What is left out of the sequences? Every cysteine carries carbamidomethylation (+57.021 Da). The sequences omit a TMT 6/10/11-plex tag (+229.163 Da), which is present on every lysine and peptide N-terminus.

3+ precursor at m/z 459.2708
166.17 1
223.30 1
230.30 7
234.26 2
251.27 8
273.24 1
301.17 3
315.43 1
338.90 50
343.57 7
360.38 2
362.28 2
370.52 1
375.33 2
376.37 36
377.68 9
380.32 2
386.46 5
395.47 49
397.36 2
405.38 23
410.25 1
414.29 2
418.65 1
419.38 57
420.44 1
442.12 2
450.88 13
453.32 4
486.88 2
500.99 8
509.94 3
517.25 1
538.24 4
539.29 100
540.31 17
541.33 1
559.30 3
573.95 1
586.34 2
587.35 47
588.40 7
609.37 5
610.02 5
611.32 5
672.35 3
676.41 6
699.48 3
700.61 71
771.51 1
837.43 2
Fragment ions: 376.37 y1, 539.29 y2, 676.41 y3, 338.90 y3(2+), 395.47 y4(2+), 587.35 b3, 700.61 b4, 419.38 b5(2+), 500.99 b6(2+), 450.88 y5-H2O(2+), 559.30 a3, 540.31 y2 13C, 588.40 b3 13C
ID: LDELHYK 99%
Modifications: only the fixed ones | Molecular formula: C58[13C]8H104N12[15N]2O17 | Precursor mass error: -0.5 ppm | Explained intensity: 78% | Bonds covered: 4 of 6 | From protein: L-type lectin-like domain-containing protein (PAPYR_3401, A0ABQ8URN2) | Residues: 425-431 | Taxon: Paratrimastix pyriformis | Residues whose order the peaks leave open: L1-E3

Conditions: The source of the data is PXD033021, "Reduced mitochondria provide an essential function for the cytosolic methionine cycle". Organism of origin: Paratrimastix pyriformis. Conditions of this sample: material: cells; tmt channels: differential centrifugation subcellular fractions (LOPIT). Protease: trypsin. Fragmentation was carried out by CID, with Orbitrap Fusion as the instrument. Low-resolution MS/MS; allow 0.5 m/z on fragment masses.